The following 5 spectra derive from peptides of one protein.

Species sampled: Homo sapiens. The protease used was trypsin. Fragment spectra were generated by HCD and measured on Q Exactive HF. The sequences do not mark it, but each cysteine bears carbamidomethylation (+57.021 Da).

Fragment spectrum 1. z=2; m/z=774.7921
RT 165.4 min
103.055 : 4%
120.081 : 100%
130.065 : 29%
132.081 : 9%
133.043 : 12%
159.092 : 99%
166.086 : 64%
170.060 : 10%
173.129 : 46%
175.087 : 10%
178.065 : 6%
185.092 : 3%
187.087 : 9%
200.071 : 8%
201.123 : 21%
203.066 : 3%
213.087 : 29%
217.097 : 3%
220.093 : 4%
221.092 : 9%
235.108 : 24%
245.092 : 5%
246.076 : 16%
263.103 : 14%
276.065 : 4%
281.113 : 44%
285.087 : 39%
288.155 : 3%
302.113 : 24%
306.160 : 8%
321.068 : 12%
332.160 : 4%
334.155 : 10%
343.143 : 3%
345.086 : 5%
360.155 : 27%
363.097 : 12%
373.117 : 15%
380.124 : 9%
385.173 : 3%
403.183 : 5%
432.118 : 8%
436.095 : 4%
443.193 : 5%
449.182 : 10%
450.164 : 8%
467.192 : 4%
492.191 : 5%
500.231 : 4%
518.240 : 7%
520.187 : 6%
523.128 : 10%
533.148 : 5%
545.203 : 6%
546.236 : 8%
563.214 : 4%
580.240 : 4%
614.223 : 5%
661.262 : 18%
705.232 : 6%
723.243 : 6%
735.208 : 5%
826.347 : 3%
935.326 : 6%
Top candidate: TVSDCCPDFWDF
Chance of being right: 0.99
Also possible: none
Annotation: y1 = 166.086, y2 = 281.113, y3 = 467.192, y6 = 826.347, b2 = 201.123, b3 = 288.155, b4 = 403.183, b5 = 563.214, b6 = 723.243, b8 = 935.326, y2-H2O = 263.103, y3-H2O = 449.182, b4-H2O = 385.173, b5-H2O = 545.203, b6-H2O = 705.232, a2 = 173.129, PD-CO internal = 185.092, SD internal = 203.066, PD internal = 213.087, DC internal = 276.065, WD internal = 302.113, FW-CO internal = 306.160, CC internal = 321.068, FW internal = 334.155, SDC-H2O internal = 345.086, PDF internal = 360.155, SDC internal = 363.097, CPD internal = 373.117, DCC internal = 436.095, CPDF internal = 520.187, SDCC internal = 523.128, DCCP internal = 533.148, PDFW internal = 546.236, PDFWD internal = 661.262, imm. F = 120.081, imm. C(cam) = 133.043, imm. W = 159.092

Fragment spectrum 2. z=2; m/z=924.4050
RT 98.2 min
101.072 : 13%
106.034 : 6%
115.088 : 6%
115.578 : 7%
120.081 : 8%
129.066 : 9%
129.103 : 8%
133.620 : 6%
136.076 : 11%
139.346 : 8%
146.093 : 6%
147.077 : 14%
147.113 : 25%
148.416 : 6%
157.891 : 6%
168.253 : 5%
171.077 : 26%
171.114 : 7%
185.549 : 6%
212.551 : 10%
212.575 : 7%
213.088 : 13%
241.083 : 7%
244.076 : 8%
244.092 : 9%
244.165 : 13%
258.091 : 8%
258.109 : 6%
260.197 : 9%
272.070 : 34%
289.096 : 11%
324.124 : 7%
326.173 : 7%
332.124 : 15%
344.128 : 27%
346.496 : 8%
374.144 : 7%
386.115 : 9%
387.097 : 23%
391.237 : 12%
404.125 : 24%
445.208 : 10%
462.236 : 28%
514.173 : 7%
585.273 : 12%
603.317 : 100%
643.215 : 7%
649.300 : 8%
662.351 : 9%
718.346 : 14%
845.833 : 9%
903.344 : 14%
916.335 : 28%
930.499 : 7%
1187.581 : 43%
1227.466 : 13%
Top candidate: QCDQEPCLVDPDMIK
Chance of being right: 0.99
Also possible: none
Annotation: y1 = 147.113, y2 = 260.197, y3 = 391.237, y5 = 603.317, y6 = 718.346, y8 = 930.499, y10 = 1187.581, b2 = 289.096, b3 = 404.125, y1-H2O = 129.103, b2-NH3 = 272.070, b3-H2O = 386.115, b3-NH3 = 387.097, b4-H2O = 514.173, b5-H2O = 643.215, a1 = 101.072, DP internal = 213.088, DQ internal = 244.092, PC internal = 258.091, QE internal = 258.109, PDM internal = 344.128, PCLVD internal = 585.273

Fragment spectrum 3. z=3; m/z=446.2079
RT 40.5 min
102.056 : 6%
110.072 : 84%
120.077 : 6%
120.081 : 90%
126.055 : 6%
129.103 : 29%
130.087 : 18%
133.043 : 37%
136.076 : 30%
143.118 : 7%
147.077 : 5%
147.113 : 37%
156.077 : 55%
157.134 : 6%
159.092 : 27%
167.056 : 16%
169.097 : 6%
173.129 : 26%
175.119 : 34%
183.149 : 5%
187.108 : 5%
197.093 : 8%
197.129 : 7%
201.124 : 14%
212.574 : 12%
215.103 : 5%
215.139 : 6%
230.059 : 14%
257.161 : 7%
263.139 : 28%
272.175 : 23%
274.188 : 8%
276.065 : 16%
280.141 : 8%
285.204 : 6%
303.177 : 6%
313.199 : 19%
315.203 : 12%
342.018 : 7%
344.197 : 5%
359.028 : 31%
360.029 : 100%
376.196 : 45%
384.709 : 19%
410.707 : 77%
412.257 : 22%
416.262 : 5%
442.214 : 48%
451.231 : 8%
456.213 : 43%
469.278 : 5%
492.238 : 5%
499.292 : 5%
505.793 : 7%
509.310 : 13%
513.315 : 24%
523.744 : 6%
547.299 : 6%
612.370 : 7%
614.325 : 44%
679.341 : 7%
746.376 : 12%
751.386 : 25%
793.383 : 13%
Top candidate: RGVVSDHCYPF
Chance of being right: 0.99
Also possible: none
Annotation: y2 = 263.139, b3 = 313.199, b6 = 614.325, b7 = 751.386, b7++ = 376.196, b8++ = 456.213, a3 = 285.204, imm. H = 110.072, imm. F = 120.081, imm. C(cam) = 133.043, imm. Y = 136.076

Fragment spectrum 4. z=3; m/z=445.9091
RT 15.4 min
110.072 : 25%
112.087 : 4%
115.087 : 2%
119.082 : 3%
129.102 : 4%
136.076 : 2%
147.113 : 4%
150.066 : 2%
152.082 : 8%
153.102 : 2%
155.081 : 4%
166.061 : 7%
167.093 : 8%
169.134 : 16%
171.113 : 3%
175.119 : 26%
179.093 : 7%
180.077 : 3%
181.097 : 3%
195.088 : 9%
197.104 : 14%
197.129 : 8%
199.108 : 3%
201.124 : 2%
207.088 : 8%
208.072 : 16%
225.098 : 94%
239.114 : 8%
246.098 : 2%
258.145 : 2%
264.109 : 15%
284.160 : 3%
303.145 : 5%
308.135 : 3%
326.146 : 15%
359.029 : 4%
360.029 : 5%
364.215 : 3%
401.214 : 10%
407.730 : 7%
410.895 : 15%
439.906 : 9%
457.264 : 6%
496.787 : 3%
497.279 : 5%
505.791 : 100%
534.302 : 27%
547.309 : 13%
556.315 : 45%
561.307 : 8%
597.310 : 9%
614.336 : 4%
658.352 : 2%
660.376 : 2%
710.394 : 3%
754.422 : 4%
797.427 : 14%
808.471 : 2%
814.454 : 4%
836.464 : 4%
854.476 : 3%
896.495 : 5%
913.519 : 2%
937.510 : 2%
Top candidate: SHTPVSLGRPER
Chance of being right: 0.99
Also possible: none
Annotation: y1 = 175.119, y3 = 401.214, y5 = 614.336, y6++ = 364.215, y7 = 814.454, y7++ = 407.730, y8 = 913.519, y8++ = 457.264, y9++ = 505.791, y10++ = 556.315, b2 = 225.098, b3 = 326.146, y5-NH3 = 597.310, y6-NH3 = 710.394, y7-NH3 = 797.427, y8-NH3 = 896.495, y9-H2O++ = 496.787, y9-NH3++ = 497.279, y10-H2O++ = 547.309, b2-H2O = 207.088, b3-H2O = 308.135, a2 = 197.104, precursor-H2O+++ = 439.906, PV-CO internal = 169.134, LG internal = 171.113, TP-H2O internal = 181.097, PV internal = 197.129, TP internal = 199.108, SL internal = 201.124, HT internal = 239.114, SLG internal = 258.145, PVS internal = 284.160, imm. H = 110.072, imm. R-NH3 = 112.087

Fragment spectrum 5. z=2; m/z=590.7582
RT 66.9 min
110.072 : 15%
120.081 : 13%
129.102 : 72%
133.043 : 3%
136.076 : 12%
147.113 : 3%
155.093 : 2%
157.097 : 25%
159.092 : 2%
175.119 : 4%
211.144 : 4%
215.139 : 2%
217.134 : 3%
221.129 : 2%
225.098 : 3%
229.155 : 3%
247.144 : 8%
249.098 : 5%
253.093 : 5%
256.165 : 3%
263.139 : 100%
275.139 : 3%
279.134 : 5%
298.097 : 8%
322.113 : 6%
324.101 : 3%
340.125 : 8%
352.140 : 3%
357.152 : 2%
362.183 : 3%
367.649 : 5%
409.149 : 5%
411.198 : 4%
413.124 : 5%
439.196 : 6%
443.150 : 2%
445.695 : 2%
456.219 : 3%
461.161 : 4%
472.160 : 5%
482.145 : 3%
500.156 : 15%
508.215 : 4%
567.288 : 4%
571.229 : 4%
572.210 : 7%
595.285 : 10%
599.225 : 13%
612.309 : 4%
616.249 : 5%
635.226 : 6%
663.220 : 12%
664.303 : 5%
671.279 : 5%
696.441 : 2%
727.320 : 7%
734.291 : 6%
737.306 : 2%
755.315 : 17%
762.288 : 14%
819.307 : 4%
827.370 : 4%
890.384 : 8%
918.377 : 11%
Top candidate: GVVSDHCYPF
Chance of being right: 0.98
Also possible: none
Annotation: y2 = 263.139, b2 = 157.097, b3 = 256.165, b6 = 595.285, b7 = 755.315, b8 = 918.377, b9++ = 508.215, b7-H2O = 737.306, a2 = 129.102, a6 = 567.288, a7 = 727.320, a8 = 890.384, DH-CO internal = 225.098, DH internal = 253.093, HC internal = 298.097, SDH-H2O internal = 322.113, CY internal = 324.101, SDH internal = 340.125, DHC internal = 413.124, VSDH internal = 439.196, HCY internal = 461.161, SDHC internal = 500.156, imm. H = 110.072, imm. F = 120.081, imm. C(cam) = 133.043, imm. Y = 136.076

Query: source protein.
Tubulointerstitial nephritis antigen-like (TINAGL1, Q9GZM7).

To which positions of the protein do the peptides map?
TVSDCCPDFWDF (80-91), QCDQEPCLVDPDMIK (134-148), RGVVSDHCYPF (285-295), GVVSDHCYPF (286-295), SHTPVSLGRPER (382-393).

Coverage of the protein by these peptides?
Residue count: 50 covered of 467 total (11%).